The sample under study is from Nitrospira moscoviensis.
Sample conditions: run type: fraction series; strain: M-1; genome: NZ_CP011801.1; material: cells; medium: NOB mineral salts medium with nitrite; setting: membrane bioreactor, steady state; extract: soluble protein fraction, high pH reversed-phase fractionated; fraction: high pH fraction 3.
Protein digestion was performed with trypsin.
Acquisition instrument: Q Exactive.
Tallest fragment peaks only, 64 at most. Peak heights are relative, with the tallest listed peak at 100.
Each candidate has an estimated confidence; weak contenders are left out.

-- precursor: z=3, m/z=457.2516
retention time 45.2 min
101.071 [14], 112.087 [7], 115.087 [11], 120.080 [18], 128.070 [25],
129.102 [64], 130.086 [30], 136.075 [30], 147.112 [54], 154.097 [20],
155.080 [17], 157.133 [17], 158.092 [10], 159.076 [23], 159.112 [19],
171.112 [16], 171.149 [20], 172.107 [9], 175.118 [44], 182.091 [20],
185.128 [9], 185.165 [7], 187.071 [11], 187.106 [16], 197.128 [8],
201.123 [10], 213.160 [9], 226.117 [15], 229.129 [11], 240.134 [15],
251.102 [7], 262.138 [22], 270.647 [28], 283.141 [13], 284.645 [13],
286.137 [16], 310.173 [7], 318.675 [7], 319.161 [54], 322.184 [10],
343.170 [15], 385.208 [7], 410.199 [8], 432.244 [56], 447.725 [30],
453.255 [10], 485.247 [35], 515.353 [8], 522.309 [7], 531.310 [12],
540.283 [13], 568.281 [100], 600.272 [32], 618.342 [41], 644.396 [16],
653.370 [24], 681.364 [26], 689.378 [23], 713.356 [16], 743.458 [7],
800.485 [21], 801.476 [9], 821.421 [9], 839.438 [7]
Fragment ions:
147.112,y1
262.138,y2
319.161,y3
432.244,y4
531.310,y5
618.342,y6
689.378,y7
187.071,b2
343.170,b3
568.281,b5
284.645,b5^2
681.364,b6
839.438,b8
129.102,y1-H2O
130.086,y1-NH3
821.421,b8-H2O
159.076,a2
540.283,a5
653.370,a6
286.137,int. LGD
385.208,int. VLGD
453.255,int. ARPQ
101.071,Q immonium
112.087,R-NH3 immonium
Putative peptide: DARPQIASVLGDK
Estimated confidence: confident
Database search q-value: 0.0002; Taxon: Nitrospira moscoviensis; Order taken from the database: D1-A2, P4-Q5
Likely interfering peptide: IGVEGVVIK/2 at m/z 457.29, with b2 171.112, y5 515.353, y6 644.396, y7 743.458, y8 800.485